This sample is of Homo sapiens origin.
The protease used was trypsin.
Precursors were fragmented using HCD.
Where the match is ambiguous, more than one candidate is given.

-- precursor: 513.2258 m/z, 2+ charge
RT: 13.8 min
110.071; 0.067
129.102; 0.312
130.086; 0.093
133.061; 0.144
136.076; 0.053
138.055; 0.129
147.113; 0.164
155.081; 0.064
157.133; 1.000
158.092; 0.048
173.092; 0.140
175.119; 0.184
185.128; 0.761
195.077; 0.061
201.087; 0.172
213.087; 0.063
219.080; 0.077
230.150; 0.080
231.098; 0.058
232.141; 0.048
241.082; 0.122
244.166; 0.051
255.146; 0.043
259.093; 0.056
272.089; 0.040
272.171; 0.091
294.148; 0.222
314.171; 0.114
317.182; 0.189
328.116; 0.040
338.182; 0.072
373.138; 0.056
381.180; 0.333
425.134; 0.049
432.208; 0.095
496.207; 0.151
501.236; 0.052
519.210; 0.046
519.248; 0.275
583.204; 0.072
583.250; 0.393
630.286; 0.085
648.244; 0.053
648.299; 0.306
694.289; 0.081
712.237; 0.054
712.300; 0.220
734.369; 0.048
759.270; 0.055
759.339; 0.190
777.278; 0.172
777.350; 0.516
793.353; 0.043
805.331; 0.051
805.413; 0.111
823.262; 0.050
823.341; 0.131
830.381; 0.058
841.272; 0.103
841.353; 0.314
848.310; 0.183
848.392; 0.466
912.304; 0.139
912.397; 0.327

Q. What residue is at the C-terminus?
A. Lysine, K.

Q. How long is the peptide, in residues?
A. The peptide is 9 residues long.

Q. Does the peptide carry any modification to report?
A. Yes, it has oxidation on M8.

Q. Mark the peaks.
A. 147.11 -> y1 +K, 294.15 -> y2 +M[Oxidation], 381.18 -> y3 +S, 496.21 -> y4 +D, 185.13 -> b2 +LA, 314.17 -> b3 +E, 129.10 -> y1-H2O, 130.09 -> y1-NH3, 230.15 -> y2-CH4SO, 317.18 -> y3-CH4SO, 432.21 -> y4-CH4SO, 157.13 -> a2

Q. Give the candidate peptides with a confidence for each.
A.
* LAEESDSM[Oxidation]K, 99%

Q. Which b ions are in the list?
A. b2 and b3.

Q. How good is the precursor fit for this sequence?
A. The m/z should be 513.2264 in theory, so the error is -1.2 ppm.

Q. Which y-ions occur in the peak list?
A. y1, y2, y3 and y4.